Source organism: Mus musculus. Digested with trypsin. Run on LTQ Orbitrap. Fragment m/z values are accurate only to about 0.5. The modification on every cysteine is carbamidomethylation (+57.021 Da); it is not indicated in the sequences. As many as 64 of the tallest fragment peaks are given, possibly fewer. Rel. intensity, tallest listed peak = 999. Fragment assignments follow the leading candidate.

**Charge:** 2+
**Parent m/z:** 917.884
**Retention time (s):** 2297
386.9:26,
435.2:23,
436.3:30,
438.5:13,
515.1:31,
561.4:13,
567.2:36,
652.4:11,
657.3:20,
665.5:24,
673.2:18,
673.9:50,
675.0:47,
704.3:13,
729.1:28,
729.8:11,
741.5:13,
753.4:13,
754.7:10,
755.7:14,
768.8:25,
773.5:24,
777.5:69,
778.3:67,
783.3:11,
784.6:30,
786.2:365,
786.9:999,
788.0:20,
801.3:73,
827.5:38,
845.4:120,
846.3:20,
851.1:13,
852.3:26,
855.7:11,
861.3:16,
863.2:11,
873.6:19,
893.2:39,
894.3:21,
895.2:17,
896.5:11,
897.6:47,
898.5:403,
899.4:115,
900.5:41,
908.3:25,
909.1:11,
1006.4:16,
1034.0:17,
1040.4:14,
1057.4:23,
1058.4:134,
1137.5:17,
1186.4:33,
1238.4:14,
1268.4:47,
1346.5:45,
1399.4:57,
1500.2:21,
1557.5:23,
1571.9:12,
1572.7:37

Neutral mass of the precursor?
1833.753 Da, where the mass equals 2 times (m/z − 1.00728).

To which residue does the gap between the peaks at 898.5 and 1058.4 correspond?
The gap amounts to 159.9; the matching residue is cysteine (C) with carbamidomethylation at residue mass 160.0.

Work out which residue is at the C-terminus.
R = arginine.

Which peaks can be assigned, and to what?
436.3 = y4 | 567.2 = y5 | 673.9 = y11 2+ | 786.9 = y13 2+ | 801.3 = y7 | 852.3 = y14 2+ | 898.5 = y8 | 899.4 = y8 M+1 | 1058.4 = y9 | 1186.4 = y10 | 1268.4 = b10 | 1346.5 = y11 | 1399.4 = b11 | 1557.5 = b13 | 1572.7 = y13

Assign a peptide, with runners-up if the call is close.
MMPECQCPPHMTGPR(+6) (confidence 99%)

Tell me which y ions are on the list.
y4, y5, y7, y8, y9, y10, y11, y13 and y14.

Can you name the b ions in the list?
b10, b11 and b13.